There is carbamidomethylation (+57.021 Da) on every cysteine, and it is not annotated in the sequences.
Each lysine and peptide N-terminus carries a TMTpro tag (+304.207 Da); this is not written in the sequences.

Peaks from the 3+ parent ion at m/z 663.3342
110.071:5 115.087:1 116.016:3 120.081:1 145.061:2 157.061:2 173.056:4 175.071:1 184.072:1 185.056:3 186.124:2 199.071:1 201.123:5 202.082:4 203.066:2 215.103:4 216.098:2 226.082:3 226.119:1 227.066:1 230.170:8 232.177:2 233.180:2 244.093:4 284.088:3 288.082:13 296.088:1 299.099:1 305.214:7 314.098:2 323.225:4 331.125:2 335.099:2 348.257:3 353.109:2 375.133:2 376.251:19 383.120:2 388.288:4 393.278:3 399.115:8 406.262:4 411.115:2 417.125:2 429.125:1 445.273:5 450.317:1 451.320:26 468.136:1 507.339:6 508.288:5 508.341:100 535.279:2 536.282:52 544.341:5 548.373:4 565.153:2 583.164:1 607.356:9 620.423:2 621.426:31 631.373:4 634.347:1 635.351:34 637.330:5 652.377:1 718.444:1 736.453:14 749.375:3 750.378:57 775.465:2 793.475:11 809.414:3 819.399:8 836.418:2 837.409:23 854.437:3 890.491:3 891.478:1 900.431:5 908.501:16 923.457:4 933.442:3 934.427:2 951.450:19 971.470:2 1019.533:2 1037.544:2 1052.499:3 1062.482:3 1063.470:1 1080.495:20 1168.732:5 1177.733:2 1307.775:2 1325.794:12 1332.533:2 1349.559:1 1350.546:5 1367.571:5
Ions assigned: y1 +K = 451.320 | y2 +G = 508.341 | y3 +L = 621.426 | y4 +D = 736.453 | y5 +G = 793.475 | y6 +N[+0.9840] = 908.501 | y7 +E = 1037.544 | b1 +A = 376.251 | b2 +C = 536.282 | b3 +V = 635.351 | b4 +D = 750.378 | b5 +S = 837.409 | b6 +N = 951.450 | b7 +E = 1080.495 | b10 +N[+0.9840]GD = 1367.571 | y4-H2O = 718.444 | y5-H2O = 775.465 | y6-H2O = 890.491 | y6-NH3 = 891.478 | y7-H2O = 1019.533 | b5-H2O = 819.399 | b6-H2O = 933.442 | b6-NH3 = 934.427 | b7-H2O = 1062.482 | b7-NH3 = 1063.470 | b10-H2O = 1349.559 | b10-NH3 = 1350.546 | a1 = 348.257 | a2 = 508.288 | a3 = 607.356 | a5 = 809.414 | a6 = 923.457 | a7 = 1052.499 | internal N[+0.9840]G-CO = 145.061 | internal N[+0.9840]G = 173.056 | internal DS-CO = 175.071 | internal SN-H2O = 184.072 | internal DS-H2O = 185.056 | internal SN = 202.082 | internal DS = 203.066 | internal VD = 215.103 | internal NE-CO = 216.098 | internal NE-H2O = 226.082 | internal NE = 244.093 | internal N[+0.9840]GD = 288.082 | internal SNE = 331.125 | internal CVD = 375.133 | internal EN[+0.9840]GD = 417.125 | cleaved tag = 305.214
Proposed sequence: ACVDSNEN[+0.9840]GDLGK - 99%
Modifications: deamidation on N8
Elemental formula: C69[13C]14H136N18[15N]4O31S
Mass error: -0.3 ppm
Protein match: Tripeptidyl-peptidase 2 (Tpp2, Q64560)
Organism: Rattus norvegicus
Observed mass: 1986.981 Da
Order not fixed by the main ion series: none

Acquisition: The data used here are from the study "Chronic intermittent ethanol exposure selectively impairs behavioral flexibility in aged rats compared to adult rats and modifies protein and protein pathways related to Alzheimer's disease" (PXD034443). Derived from Rattus norvegicus. Conditions of this sample: material: hippocampus; time: young adult (8 weeks old at start); tmt mix: ethanol gavage and water gavage rats; fraction: 13. Proteolysis was carried out with trypsin. For these measurements the instrument was Q Exactive HF.